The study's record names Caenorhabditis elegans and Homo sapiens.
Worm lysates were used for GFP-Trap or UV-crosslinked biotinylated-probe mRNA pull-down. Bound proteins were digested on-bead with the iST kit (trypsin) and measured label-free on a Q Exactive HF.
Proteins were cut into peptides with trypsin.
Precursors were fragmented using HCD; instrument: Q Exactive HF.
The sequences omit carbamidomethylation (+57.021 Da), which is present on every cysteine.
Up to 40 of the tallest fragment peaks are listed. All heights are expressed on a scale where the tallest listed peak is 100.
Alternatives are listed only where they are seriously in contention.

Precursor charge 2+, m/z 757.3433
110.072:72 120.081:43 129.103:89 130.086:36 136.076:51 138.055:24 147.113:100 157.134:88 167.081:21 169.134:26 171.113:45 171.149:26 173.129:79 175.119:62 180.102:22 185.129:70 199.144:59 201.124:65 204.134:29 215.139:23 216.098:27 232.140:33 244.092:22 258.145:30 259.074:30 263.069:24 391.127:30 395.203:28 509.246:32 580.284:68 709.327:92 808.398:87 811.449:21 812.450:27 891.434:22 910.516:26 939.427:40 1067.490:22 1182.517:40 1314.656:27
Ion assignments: {"y(1) +R": 175.119, "y(2) +G": 232.140, "y(3) +Y": 395.203, "y(4) +N": 509.246, "y(5) +A": 580.284, "y(6) +E": 709.327, "y(7) +V": 808.398, "y(8) +M": 939.427, "y(9) +Q": 1067.490, "y(10) +D": 1182.517, "b(2) +AL": 185.129, "a(2)": 157.134, "internal DQ-CO": 216.098, "internal DQ": 244.092, "internal M(+15.99)D": 263.069, "internal M(+15.99)DQ": 391.127, "Y immonium": 136.076}
Proposed peptide: ALM(+15.99)DQMVEANYGR
Probability correct: 0.99
Modifications: oxidation on M3; Theoretical neutral mass: 1512.6701 Da; Precursor error: +1.3 ppm; Cleavages seen: 11 of 12; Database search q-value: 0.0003; Protein: Major facilitator superfamily (MFS) profile domain-containing protein (CELE_T08B1.1, A0A0K3AVV4); Residues: 538-550; Order taken from the database: A1-L2